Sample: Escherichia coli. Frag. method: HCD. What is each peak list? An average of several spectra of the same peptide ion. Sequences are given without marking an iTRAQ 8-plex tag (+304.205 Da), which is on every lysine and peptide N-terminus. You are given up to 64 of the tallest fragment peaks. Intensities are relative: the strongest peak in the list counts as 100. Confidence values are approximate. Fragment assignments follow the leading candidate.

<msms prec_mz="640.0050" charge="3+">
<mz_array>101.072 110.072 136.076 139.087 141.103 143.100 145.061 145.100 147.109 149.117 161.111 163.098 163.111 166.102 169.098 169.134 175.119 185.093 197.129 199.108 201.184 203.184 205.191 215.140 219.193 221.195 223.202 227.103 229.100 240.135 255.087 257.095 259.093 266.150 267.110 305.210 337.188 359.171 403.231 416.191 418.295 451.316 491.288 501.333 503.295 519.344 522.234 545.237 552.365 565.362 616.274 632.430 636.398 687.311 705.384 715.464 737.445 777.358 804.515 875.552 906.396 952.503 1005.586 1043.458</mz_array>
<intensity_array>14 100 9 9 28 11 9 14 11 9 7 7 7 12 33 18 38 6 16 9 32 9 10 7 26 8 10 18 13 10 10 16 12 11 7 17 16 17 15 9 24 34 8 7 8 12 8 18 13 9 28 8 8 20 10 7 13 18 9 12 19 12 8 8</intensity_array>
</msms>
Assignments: 175.119 (y1), 403.231 (y3), 777.358 (y6), 906.396 (y7), 1043.458 (y8), 522.234 (y8^2), 418.295 (b1), 519.344 (b2), 632.430 (b3), 804.515 (b5), 875.552 (b6), 501.333 (b2-H2O), 715.464 (b4-H2O), 101.072 (Imm-Q), 110.072 (Imm-H), 305.210 (cleaved tag)
First choice: LTLTAAHEMQDIDR [very high]
Explained intensity: 33%; From protein: 8-amino-7-oxononanoate synthase (bioF, P12998); Position in protein: 362-375; Order taken from the database: T4-A5, M9-D11, I12-D13